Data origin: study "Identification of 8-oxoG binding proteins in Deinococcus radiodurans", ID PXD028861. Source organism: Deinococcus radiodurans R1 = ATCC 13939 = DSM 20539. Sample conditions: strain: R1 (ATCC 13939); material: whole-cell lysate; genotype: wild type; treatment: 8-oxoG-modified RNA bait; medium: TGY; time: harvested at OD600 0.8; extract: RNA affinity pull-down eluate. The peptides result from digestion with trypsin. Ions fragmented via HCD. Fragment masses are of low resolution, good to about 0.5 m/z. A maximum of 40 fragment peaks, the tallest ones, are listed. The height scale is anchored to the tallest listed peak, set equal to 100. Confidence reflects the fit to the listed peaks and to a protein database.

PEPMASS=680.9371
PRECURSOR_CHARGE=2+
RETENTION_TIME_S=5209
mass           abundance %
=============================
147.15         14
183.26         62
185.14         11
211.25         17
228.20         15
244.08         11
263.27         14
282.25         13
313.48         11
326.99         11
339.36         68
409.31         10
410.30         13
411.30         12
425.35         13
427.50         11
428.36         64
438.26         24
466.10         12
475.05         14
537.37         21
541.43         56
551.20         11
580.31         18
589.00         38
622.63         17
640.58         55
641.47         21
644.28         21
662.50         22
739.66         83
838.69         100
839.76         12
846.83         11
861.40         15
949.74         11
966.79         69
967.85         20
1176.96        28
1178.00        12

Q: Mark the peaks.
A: 428.36 [y4]; 541.43 [y5 +I]; 640.58 [y6 +V]; 739.66 [y7 +V]; 838.69 [y8 +V]; 966.79 [y9 +Q]; 1176.96 [y11 +PI]; 589.00 [y11^2]; 185.14 [b2 +IA]; 282.25 [b3 +P]; 622.63 [b6 +IQV]; 949.74 [y9-NH3]; 641.47 [y6+i]; 839.76 [y8+i]; 967.85 [y9+i]; 1178.00 [y11+i]

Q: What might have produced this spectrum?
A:
1. IAPIQVVVIPVGR	secure, 99%

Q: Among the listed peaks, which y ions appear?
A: y4, y5, y6, y7, y8, y9 and y11.

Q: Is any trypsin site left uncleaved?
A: Zero.